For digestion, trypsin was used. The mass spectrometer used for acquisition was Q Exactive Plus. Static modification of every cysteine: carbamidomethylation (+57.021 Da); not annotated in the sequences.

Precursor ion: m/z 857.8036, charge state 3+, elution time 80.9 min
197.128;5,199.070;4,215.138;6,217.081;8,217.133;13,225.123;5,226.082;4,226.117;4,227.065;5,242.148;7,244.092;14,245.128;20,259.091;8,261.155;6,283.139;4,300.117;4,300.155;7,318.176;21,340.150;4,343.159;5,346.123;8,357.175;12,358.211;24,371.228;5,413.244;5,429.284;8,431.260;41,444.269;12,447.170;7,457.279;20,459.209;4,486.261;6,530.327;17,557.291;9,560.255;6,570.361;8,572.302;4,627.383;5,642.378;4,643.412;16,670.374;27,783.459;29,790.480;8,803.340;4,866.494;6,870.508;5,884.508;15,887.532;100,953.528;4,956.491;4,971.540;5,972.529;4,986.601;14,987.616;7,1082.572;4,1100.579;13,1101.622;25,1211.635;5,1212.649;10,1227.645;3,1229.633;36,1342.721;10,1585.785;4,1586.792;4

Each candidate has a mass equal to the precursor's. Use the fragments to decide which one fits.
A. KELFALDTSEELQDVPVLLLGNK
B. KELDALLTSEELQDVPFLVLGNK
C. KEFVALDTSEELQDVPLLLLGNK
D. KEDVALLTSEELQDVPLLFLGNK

B, i.e. KELDALLTSEELQDVPFLVLGNK. Count of matched b and y ions: 4 for A, 19 for B, 3 for C and 4 for D.

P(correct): 99%
Explained peaks:
m/z 197.128: int. VP
m/z 199.070: int. SE-H2O
m/z 215.138: int. LT
m/z 217.081: int. SE
m/z 217.133: int. PF-CO
m/z 242.148: int. LQ
m/z 244.092: int. QD
m/z 245.128: int. PF
m/z 259.091: int. EE
m/z 261.155: y2
m/z 300.155: int. LDA
m/z 318.176: y3
m/z 343.159: int. QDV
m/z 346.123: int. SEE
m/z 357.175: int. LQD
m/z 358.211: int. PFL
m/z 371.228: b3
m/z 431.260: y4
m/z 444.269: y8++
m/z 447.170: int. TSEE
m/z 457.279: int. VPFL
m/z 459.209: int. SEEL
m/z 530.327: y5
m/z 557.291: b5
m/z 570.361: int. PFLVL
m/z 627.383: int. PFLVLG
m/z 642.378: a6
m/z 643.412: y6
m/z 670.374: b6
m/z 783.459: b7
m/z 790.480: y7
m/z 866.494: b8-H2O
m/z 870.508: y8-NH3
m/z 884.508: b8
m/z 887.532: y8
m/z 953.528: b9-H2O
m/z 971.540: b9
m/z 986.601: y9
m/z 1082.572: b10-H2O
m/z 1100.579: b10
m/z 1101.622: y10
m/z 1212.649: y11-NH3
m/z 1229.633: b11
m/z 1585.785: b14
m/z 1586.792: b14 M+1